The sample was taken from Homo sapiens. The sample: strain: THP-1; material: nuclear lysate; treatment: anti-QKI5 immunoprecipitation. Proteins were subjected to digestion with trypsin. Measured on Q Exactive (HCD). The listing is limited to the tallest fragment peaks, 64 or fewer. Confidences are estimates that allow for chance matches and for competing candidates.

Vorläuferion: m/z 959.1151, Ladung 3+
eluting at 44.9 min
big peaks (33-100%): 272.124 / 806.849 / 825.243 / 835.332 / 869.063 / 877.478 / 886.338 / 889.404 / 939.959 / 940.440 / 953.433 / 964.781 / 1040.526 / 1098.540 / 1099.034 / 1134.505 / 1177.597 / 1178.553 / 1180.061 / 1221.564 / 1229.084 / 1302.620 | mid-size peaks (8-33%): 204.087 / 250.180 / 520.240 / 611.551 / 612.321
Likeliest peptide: GDVFTC[Carbamidomethyl]SVMHEALHNHYTQK[Carboxymethyl]SISR
Est. probability: 35%
Close rivals: anything else (65%)
Fragment assignments:
272.12  b3
520.24  b5
877.48  y7
939.96  y15^2
953.43  parent-17^3
1040.53  y8
1098.54  y18^2
1099.03  y18^2 13C
1177.60  y9
1178.55  y19^2
1229.08  y20^2
1302.62  y21^2